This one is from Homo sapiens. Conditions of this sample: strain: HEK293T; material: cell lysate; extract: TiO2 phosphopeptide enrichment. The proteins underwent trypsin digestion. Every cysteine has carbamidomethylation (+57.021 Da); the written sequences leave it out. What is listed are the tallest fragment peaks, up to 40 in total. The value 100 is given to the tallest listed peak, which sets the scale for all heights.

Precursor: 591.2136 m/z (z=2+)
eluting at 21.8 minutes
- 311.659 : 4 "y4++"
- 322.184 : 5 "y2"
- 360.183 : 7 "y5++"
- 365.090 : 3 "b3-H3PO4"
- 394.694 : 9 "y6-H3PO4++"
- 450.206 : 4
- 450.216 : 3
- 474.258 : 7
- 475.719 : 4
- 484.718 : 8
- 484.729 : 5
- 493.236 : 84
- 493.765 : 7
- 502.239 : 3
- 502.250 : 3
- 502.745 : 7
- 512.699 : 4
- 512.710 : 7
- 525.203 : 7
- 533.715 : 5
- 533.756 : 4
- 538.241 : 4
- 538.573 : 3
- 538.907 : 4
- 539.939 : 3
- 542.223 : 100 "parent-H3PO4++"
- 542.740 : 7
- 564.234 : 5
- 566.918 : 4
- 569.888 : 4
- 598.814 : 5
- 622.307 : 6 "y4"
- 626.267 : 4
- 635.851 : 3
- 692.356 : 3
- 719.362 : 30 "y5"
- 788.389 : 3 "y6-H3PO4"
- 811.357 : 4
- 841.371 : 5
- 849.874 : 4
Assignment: S[Phospho]QS[Phospho]PHYFR [0.99]
Precursor error: +1.9 ppm
Explained intensity: 43%
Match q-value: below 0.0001
Species: Homo sapiens
Neutral mass: 1180.413 Da
Residues whose order the peaks leave open: S1-S3, H5-Y6, F7-R8